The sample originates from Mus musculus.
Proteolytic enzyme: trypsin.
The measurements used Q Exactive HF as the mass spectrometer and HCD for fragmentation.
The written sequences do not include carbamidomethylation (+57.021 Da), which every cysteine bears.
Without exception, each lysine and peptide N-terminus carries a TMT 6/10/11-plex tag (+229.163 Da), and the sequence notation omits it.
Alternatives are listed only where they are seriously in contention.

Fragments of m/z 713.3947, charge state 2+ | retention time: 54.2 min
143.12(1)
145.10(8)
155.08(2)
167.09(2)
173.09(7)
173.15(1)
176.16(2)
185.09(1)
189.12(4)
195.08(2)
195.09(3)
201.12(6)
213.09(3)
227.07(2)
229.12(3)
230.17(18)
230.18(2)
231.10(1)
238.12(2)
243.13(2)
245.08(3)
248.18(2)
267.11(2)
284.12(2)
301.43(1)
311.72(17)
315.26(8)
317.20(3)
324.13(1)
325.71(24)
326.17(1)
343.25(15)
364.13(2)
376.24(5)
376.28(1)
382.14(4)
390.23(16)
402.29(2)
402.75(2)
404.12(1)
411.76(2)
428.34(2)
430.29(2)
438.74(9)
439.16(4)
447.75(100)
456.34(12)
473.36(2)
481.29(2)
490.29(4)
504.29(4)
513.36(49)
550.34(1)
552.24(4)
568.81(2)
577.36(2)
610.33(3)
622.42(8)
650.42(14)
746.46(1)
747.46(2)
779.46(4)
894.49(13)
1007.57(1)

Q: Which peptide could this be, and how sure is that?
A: IIGHEDLETAV
Certainty: 0.99

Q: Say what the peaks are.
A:
- 189.12: y2+ +AV
- 343.25: b1+ +I
- 456.34: b2+ +I
- 513.36: b3+ +G
- 650.42: b4+ +H
- 779.46: b5+ +E
- 390.23: b5++
- 894.49: b6+ +D
- 447.75: b6++
- 1007.57: b7+ +L
- 504.29: b7++
- 568.81: b8++ +E
- 438.74: b6-H2O++
- 610.33: b9-H2O++
- 315.26: a1+
- 428.34: a2+
- 622.42: a4+
- 145.10: int TA-CO
- 155.08: int TA-H2O
- 167.09: int GH-CO
- 173.09: int TA
- 195.09: int GH
- 201.12: int DL-CO
- 213.09: int ET-H2O
- 227.07: int ED-H2O
- 229.12: int DL
- 231.10: int ET
- 243.13: int LE
- 245.08: int ED
- 267.11: int HE
- 324.13: int GHE
- 364.13: int HED-H2O
- 382.14: int HED
- 439.16: int GHED
- 230.17: intact tag

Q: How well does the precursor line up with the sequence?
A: Calculation gives m/z 713.3930, hence an error of +2.4 ppm.